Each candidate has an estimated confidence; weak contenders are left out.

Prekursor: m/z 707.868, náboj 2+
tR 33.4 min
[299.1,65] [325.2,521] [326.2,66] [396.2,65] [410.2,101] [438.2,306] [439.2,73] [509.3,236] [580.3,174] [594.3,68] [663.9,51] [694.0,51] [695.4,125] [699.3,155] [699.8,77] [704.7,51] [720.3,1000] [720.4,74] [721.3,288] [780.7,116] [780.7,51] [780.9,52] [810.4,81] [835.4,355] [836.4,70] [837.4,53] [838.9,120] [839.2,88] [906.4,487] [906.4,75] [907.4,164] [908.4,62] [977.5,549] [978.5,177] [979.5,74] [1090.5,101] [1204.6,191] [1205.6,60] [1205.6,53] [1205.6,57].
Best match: PLNLAADPDVYAR - near certain
Molecular formula: C63H99N17O20 | Calculated mass: 1413.7252 Da | Precursor neutral mass: 1413.721 Da | Peptide ends: one end was not made by the enzyme
Ion assignments:
* 325.2 = b3
* 410.2 = a4
* 438.2 = b4
* 439.2 = b4 M+1
* 509.3 = b5
* 580.3 = b6
* 695.4 = b7
* 720.3 = y6
* 835.4 = y7
* 836.4 = y7 M+1
* 906.4 = y8
* 977.5 = y9
* 978.5 = y9 M+1
* 1090.5 = y10
* 1204.6 = y11
* 1205.6 = y11 M+1

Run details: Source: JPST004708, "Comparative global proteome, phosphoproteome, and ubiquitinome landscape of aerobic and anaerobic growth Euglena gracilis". Organism: Euglena gracilis. Protein cleavage by trypsin. The fragment scans are low resolution (about ±0.5 m/z).